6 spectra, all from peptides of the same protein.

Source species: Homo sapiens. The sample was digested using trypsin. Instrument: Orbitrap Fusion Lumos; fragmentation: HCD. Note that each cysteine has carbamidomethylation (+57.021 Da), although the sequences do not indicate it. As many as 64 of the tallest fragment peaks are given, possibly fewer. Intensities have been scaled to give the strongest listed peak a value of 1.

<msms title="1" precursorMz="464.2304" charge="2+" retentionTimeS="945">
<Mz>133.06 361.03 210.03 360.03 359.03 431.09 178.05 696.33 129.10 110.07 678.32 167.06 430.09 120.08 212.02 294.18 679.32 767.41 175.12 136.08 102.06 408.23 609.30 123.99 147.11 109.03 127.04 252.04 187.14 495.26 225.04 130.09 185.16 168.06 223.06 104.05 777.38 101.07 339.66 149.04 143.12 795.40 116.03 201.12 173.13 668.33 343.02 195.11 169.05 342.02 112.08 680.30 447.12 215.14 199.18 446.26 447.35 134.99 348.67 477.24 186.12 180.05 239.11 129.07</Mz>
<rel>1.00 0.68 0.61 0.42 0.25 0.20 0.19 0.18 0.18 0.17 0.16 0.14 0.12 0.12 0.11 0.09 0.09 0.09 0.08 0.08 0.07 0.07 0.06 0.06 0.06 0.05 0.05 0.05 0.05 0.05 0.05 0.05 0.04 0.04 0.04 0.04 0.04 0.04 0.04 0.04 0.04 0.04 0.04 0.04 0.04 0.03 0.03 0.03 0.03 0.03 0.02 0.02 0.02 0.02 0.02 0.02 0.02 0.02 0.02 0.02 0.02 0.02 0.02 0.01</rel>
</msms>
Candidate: PPVNSNSVN
Assignment confidence: very high
Ions assigned: 116.03: y1-NH3 | 133.06: y1 | 195.11: b2 | 294.18: b3 | 408.23: b4 | 495.26: b5 | 609.30: b6 | 668.33: a7 | 678.32: b7-H2O | 696.33: b7 | 767.41: a8 | 777.38: b8-H2O | 795.40: b8

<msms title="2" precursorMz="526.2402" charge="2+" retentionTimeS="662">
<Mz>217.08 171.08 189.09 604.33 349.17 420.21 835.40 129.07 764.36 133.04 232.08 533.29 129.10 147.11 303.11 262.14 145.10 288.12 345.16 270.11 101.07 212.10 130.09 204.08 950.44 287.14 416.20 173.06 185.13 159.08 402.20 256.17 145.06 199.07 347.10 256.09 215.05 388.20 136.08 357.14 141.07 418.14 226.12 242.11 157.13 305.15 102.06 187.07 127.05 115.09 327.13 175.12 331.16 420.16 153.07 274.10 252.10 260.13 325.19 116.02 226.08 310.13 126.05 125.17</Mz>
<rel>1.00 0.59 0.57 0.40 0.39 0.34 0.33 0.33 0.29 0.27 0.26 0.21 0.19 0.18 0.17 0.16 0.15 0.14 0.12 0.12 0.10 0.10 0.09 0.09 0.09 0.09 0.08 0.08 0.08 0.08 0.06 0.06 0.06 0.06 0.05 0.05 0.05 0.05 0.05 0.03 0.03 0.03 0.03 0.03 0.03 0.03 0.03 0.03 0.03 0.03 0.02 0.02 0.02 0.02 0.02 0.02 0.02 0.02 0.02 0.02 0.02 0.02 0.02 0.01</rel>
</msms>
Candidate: TDACALASDK
Assignment confidence: very high
Ions assigned: 129.10: y1-H2O | 130.09: y1-NH3 | 133.04: immonium C(cam) | 141.07: int AS-H2O | 147.11: y1 | 157.13: int AL-CO | 159.08: int AS | 185.13: int AL | 187.07: int DA | 189.09: a2 | 199.07: b2-H2O | 204.08: int AC-CO | 217.08: b2 | 232.08: int AC | 256.09: int ASD-H2O | 256.17: int ALA | 260.13: a3 | 262.14: y2 | 270.11: b3-H2O | 274.10: int ASD | 288.12: b3 | 303.11: int ACA | 331.16: y3-H2O | 345.16: int CAL | 347.10: int DAC | 349.17: y3 | 402.20: y4-H2O | 416.20: int ACAL | 418.14: int DACA | 420.21: y4 | 533.29: y5 | 604.33: y6 | 764.36: y7 | 835.40: y8

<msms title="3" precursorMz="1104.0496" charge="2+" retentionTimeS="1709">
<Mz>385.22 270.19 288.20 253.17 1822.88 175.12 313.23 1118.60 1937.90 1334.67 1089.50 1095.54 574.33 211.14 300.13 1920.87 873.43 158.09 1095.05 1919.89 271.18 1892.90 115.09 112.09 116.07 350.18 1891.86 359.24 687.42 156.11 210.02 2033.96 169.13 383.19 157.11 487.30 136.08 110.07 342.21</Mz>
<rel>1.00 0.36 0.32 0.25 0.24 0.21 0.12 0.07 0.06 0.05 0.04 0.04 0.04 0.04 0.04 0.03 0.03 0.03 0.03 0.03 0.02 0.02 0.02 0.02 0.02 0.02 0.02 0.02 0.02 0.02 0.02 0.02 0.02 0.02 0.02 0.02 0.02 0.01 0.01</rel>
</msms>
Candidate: LRN(deam)SACAVSEGCTLLSQALR
Assignment confidence: very high
Ions assigned: 112.09: immonium R-NH3 | 157.11: y1-H2O | 158.09: y1-NH3 | 175.12: y1 | 253.17: b2-NH3 | 270.19: b2 | 271.18: y2-NH3 | 288.20: y2 | 342.21: y3-NH3 | 359.24: y3 | 385.22: b3 | 487.30: y4 | 574.33: y5 | 687.42: y6 | 873.43: b8 | 1089.50: b10 | 1095.05: parent-H2O²⁺ | 1095.54: parent-NH3²⁺ | 1118.60: y10 | 1334.67: y12 | 1822.88: y17 | 1919.89: b18 | 1920.87: y18-NH3 | 1937.90: y18

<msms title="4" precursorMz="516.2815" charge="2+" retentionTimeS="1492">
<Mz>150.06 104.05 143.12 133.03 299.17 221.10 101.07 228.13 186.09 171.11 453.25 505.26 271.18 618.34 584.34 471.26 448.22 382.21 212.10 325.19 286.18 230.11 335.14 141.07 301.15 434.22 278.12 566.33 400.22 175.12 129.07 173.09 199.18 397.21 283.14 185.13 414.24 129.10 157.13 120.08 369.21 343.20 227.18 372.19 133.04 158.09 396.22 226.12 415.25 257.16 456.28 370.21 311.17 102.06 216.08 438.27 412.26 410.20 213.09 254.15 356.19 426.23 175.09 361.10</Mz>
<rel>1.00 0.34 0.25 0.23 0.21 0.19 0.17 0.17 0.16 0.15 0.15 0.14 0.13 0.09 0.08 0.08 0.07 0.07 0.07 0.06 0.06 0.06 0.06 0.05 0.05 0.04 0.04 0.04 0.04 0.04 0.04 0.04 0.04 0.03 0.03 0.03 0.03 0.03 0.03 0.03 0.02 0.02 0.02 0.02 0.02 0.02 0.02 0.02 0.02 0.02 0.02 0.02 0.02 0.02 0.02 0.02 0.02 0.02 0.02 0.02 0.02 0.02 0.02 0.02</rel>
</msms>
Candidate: AVQTAILGGAM
Assignment confidence: very high
Ions assigned: 101.07: immonium Q | 104.05: immonium M | 129.07: int GA | 143.12: a2 | 150.06: y1 | 157.13: int AI-CO | 171.11: b2 | 173.09: int TA | 185.13: int AI | 186.09: int GGA | 199.18: int IL-CO | 212.10: int QT-H2O | 221.10: y2 | 227.18: int IL | 228.13: int VQ | 230.11: int QT | 271.18: a3 | 278.12: y3 | 283.14: int QTA-H2O | 286.18: int TAI | 299.17: b3 | 301.15: int QTA | 335.14: y4 | 382.21: b4-H2O | 400.22: b4 | 414.24: int QTAI | 448.22: y5 | 453.25: b5-H2O | 471.26: b5 | 566.33: b6-H2O | 584.34: b6

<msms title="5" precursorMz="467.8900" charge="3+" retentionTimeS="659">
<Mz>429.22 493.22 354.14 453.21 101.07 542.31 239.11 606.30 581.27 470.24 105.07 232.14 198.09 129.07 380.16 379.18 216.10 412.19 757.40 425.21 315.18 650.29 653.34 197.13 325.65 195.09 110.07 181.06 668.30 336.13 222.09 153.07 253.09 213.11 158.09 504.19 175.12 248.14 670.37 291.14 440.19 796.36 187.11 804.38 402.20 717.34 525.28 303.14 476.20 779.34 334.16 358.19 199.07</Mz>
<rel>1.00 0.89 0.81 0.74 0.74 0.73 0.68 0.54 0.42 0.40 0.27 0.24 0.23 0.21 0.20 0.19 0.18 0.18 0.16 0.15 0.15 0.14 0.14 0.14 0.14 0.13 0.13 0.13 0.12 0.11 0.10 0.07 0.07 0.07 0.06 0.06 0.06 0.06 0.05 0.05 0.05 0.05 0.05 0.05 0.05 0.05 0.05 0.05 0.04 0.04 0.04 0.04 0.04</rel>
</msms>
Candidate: THDVQSQLNM(ox)GR
Assignment confidence: very high
Ions assigned: 101.07: immonium Q | 110.07: immonium H | 158.09: y1-NH3 | 175.12: y1 | 198.09: int QS-H2O | 216.10: int QS | 232.14: y2 | 239.11: b2 | 253.09: int HD | 291.14: b5²⁺ | 315.18: y3-CH4SO | 325.65: b6-H2O²⁺ | 336.13: b3-H2O | 354.14: b3 | 379.18: y3 | 402.20: y7-H2O²⁺ | 425.21: a4 | 429.22: y4-CH4SO | 453.21: b4 | 476.20: y4-NH3 | 493.22: y4 | 542.31: y5-CH4SO | 581.27: b5 | 606.30: y5 | 650.29: b6-H2O | 668.30: b6 | 670.37: y6-CH4SO | 717.34: y6-NH3 | 757.40: y7-CH4SO | 779.34: b7-NH3 | 796.36: b7 | 804.38: y7-NH3

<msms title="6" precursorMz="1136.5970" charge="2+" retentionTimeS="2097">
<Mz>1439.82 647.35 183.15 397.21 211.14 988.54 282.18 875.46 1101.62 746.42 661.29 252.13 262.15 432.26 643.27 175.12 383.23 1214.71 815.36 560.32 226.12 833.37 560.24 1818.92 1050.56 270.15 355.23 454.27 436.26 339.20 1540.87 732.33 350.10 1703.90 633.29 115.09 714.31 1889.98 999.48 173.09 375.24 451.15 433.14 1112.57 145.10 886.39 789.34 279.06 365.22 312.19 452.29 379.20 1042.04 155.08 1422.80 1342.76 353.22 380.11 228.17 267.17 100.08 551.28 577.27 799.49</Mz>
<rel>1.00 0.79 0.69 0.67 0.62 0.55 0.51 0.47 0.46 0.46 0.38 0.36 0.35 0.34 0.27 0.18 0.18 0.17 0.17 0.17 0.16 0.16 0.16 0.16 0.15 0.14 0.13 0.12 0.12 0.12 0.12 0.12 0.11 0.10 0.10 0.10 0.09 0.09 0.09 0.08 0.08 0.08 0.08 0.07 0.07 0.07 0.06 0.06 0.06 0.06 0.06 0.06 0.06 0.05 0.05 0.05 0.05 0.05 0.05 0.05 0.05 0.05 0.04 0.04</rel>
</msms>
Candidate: ATPLADM(diox)TPQLLLEVSQGLSR
Assignment confidence: high
Ions assigned: 145.10: a2 | 155.08: b2-H2O | 173.09: b2 | 175.12: y1 | 183.15: int PL-CO | 211.14: int PL | 226.12: int PQ | 252.13: b3-H2O | 262.15: y2 | 270.15: b3 | 279.06: int DM(diox) | 282.18: int PLA | 312.19: int TPL | 339.20: int PQL | 350.10: int ADM(diox) | 355.23: a4 | 365.22: b4-H2O | 375.24: y3 | 380.11: int DM(diox)T | 383.23: b4 | 397.21: int PLAD | 432.26: y4 | 436.26: b5-H2O | 451.15: int ADM(diox)T | 452.29: int PQLL | 454.27: b5 | 551.28: b6-H2O | 560.24: int PLADM(diox) | 560.32: y5 | 647.35: y6 | 661.29: int PLADM(diox)T | 714.31: b7-H2O | 732.33: b7 | 746.42: y7 | 815.36: b8-H2O | 833.37: b8 | 875.46: y8 | 988.54: y9 | 1042.04: y19-NH3²⁺ | 1050.56: y19²⁺ | 1101.62: y10 | 1214.71: y11 | 1342.76: y12 | 1422.80: y13-NH3 | 1439.82: y13 | 1540.87: y14 | 1703.90: y15 | 1818.92: y16 | 1889.98: y17

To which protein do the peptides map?
Talin rod domain-containing protein 1 (TLNRD1, Q9H1K6).

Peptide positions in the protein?
THDVQSQLNMGR (93-104), ATPLADMTPQLLLEVSQGLSR (169-189), TDACALASDK (195-204), AVQTAILGGAM (283-293), LRNSACAVSEGCTLLSQALR (326-345), PPVNSNSVN (354-362).

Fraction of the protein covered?
Residues covered: 83; residues in the protein: 362; coverage: 23%.